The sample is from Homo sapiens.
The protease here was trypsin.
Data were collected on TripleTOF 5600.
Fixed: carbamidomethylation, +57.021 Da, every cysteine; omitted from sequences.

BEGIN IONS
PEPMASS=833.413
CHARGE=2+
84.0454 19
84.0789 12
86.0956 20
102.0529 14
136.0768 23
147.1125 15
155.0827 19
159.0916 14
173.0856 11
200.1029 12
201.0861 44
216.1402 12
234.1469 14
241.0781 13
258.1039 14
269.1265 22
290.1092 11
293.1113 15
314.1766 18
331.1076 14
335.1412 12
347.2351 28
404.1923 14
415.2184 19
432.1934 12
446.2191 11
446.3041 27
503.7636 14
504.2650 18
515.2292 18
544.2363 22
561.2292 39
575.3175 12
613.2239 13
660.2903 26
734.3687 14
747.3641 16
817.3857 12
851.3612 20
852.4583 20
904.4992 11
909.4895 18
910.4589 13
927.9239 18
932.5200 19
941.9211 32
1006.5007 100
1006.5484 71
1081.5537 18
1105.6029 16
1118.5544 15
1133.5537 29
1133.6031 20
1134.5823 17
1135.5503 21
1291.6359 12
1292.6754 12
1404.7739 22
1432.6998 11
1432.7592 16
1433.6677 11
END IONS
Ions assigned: [(147.1125, "y1"), (234.1469, "y2"), (347.2351, "y3"), (1105.6029, "y9"), (561.2292, "b5"), (1432.6998, "b12"), (216.1402, "y2-H2O"), (84.0454, "E-H2O immonium"), (86.0956, "L/I immonium"), (136.0768, "Y immonium")]
Candidate: LADM(ox)NQEYQLPLSK 0.90
Elemental formula: C72H116N18O25S; Monoisotopic mass: 1664.8080 Da; Share of listed intensity explained: 16%; Backbone bonds with an ion: 4 of 13; Taxon: Homo sapiens; Neutral mass: 1664.811 Da; Residues the ladder does not order: L1-N5, Q6-P11